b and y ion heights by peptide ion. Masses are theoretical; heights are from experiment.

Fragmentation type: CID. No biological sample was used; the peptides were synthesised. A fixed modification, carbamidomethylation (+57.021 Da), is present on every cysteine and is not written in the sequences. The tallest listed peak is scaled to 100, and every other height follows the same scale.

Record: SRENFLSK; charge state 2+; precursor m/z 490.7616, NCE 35
147.113=6 = y1
234.145=34 = y2
244.140=3 = b2
317.651=2 = b5++
347.229=8 = y3
373.183=6 = b3
374.193=2 = b6++
417.709=7 = b7++
447.246=3 = y7++
494.297=1 = y4
608.340=6 = y5
634.294=35 = b5
737.383=8 = y6
747.378=100 = b6
834.410=47 = b7

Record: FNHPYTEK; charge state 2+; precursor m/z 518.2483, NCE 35
262.119=19 = b2
276.155=13 = y2
377.203=6 = y3
387.693=72 = y6++
399.178=46 = b3
445.196=22 = b7++
496.230=19 = b4
540.266=8 = y4
637.319=100 = y5
659.294=5 = b5
760.341=52 = b6
774.378=52 = y6
888.421=9 = y7
889.384=15 = b7

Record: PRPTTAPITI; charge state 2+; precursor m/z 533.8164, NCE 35
233.150=22 = y2
254.161=1 = b2
312.677=2 = b6++
361.203=4 = b7++
417.745=4 = b8++
443.286=31 = y4
468.269=100 = b9++
514.324=2 = y5
553.309=2 = b5
624.346=37 = b6
813.472=1 = y8
834.483=43 = b8
935.531=11 = b9

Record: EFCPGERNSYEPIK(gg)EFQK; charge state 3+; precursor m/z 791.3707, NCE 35
275.171=1 = y2
276.145=4 = y4++
277.118=2 = b2
397.214=2 = y5++
422.240=7 = y3
437.149=10 = b3
453.756=6 = y6++
502.282=100 = y7++
534.202=2 = b4
539.225=1 = b9++
551.282=11 = y4
566.803=5 = y8++
620.756=6 = b10++
648.335=5 = y9++
685.278=15 = b11++
691.851=3 = y10++
720.266=2 = b6
733.804=2 = b12++
748.873=4 = y11++
793.420=3 = y5
826.923=10 = y12++
876.367=2 = b7
891.444=3 = y13++
906.504=7 = y6
911.415=3 = b14++
919.955=7 = y14++
968.482=71 = y15++
975.936=5 = b15++
990.410=1 = b8
1003.557=79 = y7
1048.497=33 = y16++
1049.470=17 = b16++
1077.442=2 = b9
1113.500=7 = b17++
1132.600=13 = y8
1240.505=4 = b10
1295.663=2 = y9
1369.548=14 = b11

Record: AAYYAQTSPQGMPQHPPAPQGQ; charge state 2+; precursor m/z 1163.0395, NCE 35
429.209=9 = y4
469.208=1 = b4
540.245=3 = b5
597.299=1 = y6
622.796=1 = y12++
668.304=3 = b6
694.352=15 = y7
735.351=3 = y14++
769.352=5 = b7
831.411=7 = y8
856.384=9 = b8
893.420=5 = y17++
928.939=6 = y18++
1010.471=4 = y19++
1056.522=100 = y10
1061.494=5 = b20++
1081.495=7 = b10
1090.005=5 = b21++
1092.002=4 = y20++
1138.516=3 = b11
1187.563=5 = y11
1244.584=15 = y12
1269.557=30 = b12
1469.695=50 = y14
1494.668=2 = b14
1556.727=19 = y15
1631.727=4 = b15
1657.775=9 = y16
1785.834=2 = y17
1856.871=1 = y18
1896.870=10 = b18

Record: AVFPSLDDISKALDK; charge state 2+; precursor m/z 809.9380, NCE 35
262.140=2 = y2
318.181=2 = b3
375.224=1 = y3
446.261=4 = y4
559.309=2 = y10++
574.356=2 = y5
587.311=1 = b11++
602.825=4 = y11++
615.350=1 = b6
651.351=100 = y12++
661.388=6 = y6
724.885=83 = y13++
730.377=2 = b7
774.472=7 = y7
889.499=8 = y8
958.488=2 = b9
1004.526=12 = y9
1117.610=4 = y10
1173.615=2 = b11
1204.642=6 = y11
1244.652=2 = b12
1301.695=27 = y12
1357.736=3 = b13
1448.763=2 = y13
1472.763=4 = b14

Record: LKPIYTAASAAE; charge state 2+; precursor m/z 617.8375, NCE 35
219.098=14 = y2
242.186=24 = b2
290.135=4 = y3
339.239=4 = b3
358.721=2 = b6++
377.167=9 = y4
429.758=2 = b8++
448.204=8 = y5
452.323=9 = b4
473.274=6 = b9++
508.792=14 = b10++
519.241=10 = y6
544.311=15 = b11++
561.295=3 = y11++
716.434=14 = b6
783.352=21 = y8
787.471=13 = b7
858.508=28 = b8
945.540=18 = b9
993.489=100 = y10
1016.578=43 = b10
1087.615=41 = b11

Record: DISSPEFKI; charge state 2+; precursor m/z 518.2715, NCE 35
229.118=33 = b2
260.197=7 = y2
316.150=8 = b3
317.184=2 = y5++
360.700=1 = y6++
403.182=4 = b4
404.216=6 = y7++
407.265=5 = y3
452.724=20 = b8++
460.758=7 = y8++
500.235=43 = b5
629.278=2 = b6
633.361=15 = y5
720.393=15 = y6
776.346=9 = b7
807.425=100 = y7
904.441=16 = b8

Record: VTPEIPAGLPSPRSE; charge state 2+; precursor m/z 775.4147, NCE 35
488.246=2 = y4
540.303=8 = b5
562.309=1 = y11++
672.331=15 = y6
675.357=100 = y13++
725.880=2 = y14++
842.437=2 = y8
878.498=9 = b9
1010.527=42 = y10
1062.583=1 = b11
1123.611=2 = y11
1349.706=3 = y13

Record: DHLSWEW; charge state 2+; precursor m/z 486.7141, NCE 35
205.097=47 = y1
253.093=3 = b2
334.140=4 = y2
366.177=2 = b3
384.669=4 = b6++
429.201=2 = y6++
453.209=6 = b4
520.219=3 = y3
639.289=8 = b5
720.335=3 = y5
768.331=100 = b6

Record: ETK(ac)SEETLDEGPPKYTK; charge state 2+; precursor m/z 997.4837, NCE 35
401.203=2 = b3
411.224=13 = y3
480.730=2 = b8++
538.243=3 = b9++
602.764=2 = b10++
617.278=5 = b5
624.827=3 = y11++
631.275=4 = b11++
636.372=4 = y5
689.348=4 = y12++
728.328=13 = b13++
733.424=47 = y6
746.320=11 = b6
753.870=3 = y13++
790.446=78 = y7
792.375=5 = b14++
797.386=7 = y14++
847.368=9 = b7
873.907=5 = b15++
882.439=29 = y15++
919.488=100 = y8
924.431=24 = b16++
932.962=37 = y16++
960.452=10 = b8
1034.515=36 = y9
1075.479=20 = b9
1147.599=39 = y10
1204.522=6 = b10
1248.647=39 = y11
1261.543=5 = b11
1358.596=2 = b12
1377.690=22 = y12
1506.732=11 = y13
1593.764=23 = y14
1746.807=7 = b15
1847.854=3 = b16

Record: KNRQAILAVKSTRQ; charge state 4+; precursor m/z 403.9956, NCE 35
147.076=2 = y1
246.132=4 = y4++
301.519=3 = y8+++
303.178=2 = y2
310.180=6 = y5++
339.213=1 = y9+++
356.217=4 = b6++
359.714=2 = y6++
374.908=2 = b10+++
395.233=100 = y7++
404.225=1 = y3
412.759=3 = b7++
448.277=14 = b8++
451.775=12 = y8++
457.612=3 = y12+++
489.635=22 = b13+++
491.257=45 = y4
495.627=56 = y13+++
497.811=29 = b9++
508.317=5 = y9++
527.305=2 = b4
543.835=2 = y10++
561.859=4 = b10++
619.352=5 = y5

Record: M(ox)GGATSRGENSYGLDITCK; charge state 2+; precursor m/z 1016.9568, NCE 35
307.143=10 = y2
408.191=30 = y3
521.202=70 = b6
636.302=30 = y5
749.386=10 = y6
756.859=20 = y13++
806.408=40 = y7
863.368=20 = b9
863.889=10 = b17++
914.928=20 = y17++
943.904=20 = b18++
969.471=20 = y8
977.411=100 = b10
1056.503=20 = y9
1064.443=10 = b11
1170.546=20 = y10
1227.506=30 = b12
1356.610=10 = y12
1397.611=30 = b14
1512.638=80 = b15
1625.722=30 = b16
1726.770=10 = b17

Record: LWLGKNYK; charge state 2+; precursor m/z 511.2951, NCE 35
300.171=53 = b2
310.176=2 = y2
361.713=4 = y6++
413.255=5 = b3
424.219=5 = y3
454.753=33 = y7++
470.276=2 = b4
552.314=3 = y4
609.336=43 = y5
712.414=1 = b6
722.420=100 = y6
875.477=4 = b7
908.499=3 = y7